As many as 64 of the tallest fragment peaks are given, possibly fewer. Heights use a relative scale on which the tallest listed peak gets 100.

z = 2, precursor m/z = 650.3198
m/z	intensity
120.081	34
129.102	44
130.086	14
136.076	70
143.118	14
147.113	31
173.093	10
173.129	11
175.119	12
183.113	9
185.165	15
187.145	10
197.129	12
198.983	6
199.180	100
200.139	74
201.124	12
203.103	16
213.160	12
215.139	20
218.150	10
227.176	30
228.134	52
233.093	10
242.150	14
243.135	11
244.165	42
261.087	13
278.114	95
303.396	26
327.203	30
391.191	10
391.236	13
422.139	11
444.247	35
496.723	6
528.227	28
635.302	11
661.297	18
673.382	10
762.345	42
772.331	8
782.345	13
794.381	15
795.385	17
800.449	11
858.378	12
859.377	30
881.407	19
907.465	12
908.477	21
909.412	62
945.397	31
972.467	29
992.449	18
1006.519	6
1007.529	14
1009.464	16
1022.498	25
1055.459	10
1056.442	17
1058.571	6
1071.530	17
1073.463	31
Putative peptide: LIQYM(+15.99)DEFPK (confident, 99%)
Modifications: oxidation on M5
Molecular formula: C60H90N12O18S
Calculated monoisotopic mass: 1298.6217 Da
Share of listed intensity explained: 44%
Taxon: Stylophora pistillata
Residues whose order the peaks leave open: D6-E7
Ions assigned: [(199.180, "a(2)"), (136.076, "Imm-Y"), (909.412, "b(7)"), (129.102, "y(1)-H2O"), (762.345, "b(6)-H2O"), (244.165, "y(2)"), (120.081, "Imm-F"), (1073.463, "y(8)"), (147.113, "y(1)"), (945.397, "y(7)"), (227.176, "b(2)"), (528.227, "y(8)-H2O²⁺"), (881.407, "a(7)"), (1056.442, "y(8)-NH3"), (1009.464, "y(8)-CH4SO"), (130.086, "y(1)-NH3"), (782.345, "y(6)"), (391.236, "y(3)"), (635.302, "y(5)"), (1055.459, "y(8)-H2O")]

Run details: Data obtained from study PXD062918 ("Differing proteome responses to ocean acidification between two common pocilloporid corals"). Organism: Stylophora pistillata. Sample conditions: material: whole body tissue; treatment: seawater pCO2 ~480 ppm (control); time: 62 days; medium: seawater at 28 C; method: Q Exactive HF, label-free. The peptides come from proteins digested with trypsin. Fragmented using HCD.